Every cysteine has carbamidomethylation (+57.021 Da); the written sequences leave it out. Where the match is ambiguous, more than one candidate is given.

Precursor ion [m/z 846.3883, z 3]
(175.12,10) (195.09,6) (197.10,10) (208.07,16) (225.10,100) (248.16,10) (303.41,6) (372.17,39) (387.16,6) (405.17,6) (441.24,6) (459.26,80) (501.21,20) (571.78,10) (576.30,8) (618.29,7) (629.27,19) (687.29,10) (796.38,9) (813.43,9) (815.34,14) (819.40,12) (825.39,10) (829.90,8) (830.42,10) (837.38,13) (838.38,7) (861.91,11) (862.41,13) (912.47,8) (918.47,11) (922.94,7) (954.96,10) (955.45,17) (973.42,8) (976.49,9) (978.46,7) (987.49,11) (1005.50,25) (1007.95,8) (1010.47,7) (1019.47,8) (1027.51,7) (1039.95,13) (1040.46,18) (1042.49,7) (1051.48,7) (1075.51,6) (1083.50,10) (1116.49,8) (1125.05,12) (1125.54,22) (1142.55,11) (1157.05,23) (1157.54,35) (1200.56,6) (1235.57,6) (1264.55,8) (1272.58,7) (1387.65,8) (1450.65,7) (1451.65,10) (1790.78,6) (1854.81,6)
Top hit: no confident match
Neutral mass: 2536.143 Da

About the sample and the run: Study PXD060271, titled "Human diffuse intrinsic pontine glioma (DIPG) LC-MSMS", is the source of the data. In terms of species, the sample is from Homo sapiens. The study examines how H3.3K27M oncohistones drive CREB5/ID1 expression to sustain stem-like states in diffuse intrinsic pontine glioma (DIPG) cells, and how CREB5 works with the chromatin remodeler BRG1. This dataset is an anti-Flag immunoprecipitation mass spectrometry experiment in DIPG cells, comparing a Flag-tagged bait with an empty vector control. The peptides come from proteins digested with trypsin. Run on Q Exactive HF, fragmented with HCD.